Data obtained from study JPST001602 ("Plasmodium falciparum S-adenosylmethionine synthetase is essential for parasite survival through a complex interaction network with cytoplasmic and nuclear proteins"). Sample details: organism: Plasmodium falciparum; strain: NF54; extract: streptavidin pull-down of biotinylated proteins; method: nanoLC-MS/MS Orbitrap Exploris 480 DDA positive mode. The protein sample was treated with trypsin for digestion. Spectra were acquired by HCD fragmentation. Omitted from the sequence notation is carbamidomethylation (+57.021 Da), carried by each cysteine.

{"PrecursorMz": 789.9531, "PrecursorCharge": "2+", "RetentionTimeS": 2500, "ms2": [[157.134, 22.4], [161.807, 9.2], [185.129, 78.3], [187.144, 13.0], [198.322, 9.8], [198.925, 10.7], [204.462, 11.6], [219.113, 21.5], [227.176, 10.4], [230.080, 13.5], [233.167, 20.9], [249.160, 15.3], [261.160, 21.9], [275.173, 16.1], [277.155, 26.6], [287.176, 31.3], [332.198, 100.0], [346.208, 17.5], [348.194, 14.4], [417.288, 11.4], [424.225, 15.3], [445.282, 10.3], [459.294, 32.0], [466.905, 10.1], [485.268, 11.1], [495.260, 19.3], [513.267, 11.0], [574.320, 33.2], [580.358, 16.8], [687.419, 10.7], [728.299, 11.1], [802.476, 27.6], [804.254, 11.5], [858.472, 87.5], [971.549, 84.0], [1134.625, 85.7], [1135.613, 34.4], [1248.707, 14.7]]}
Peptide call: IAFLYLGNIDLAQK
Reliability: firm
Calculated mass: 1577.8817 Da
Mass error: +6.3 ppm
Bond coverage: 9 of 13
Observed mass: 1577.892 Da
Fragment annotation:
a2 157.134
b2 185.129
int AF 219.113
int FL-28 233.167
int LY-28 249.160
int FL 261.160
y2 275.173
int LY 277.155
b3 332.198
y3 346.208
a4 417.288
int FLY 424.225
b4 445.282
y4 459.294
int AFLY 495.260
y5 574.320
y8 858.472
y9 971.549
y10 1134.625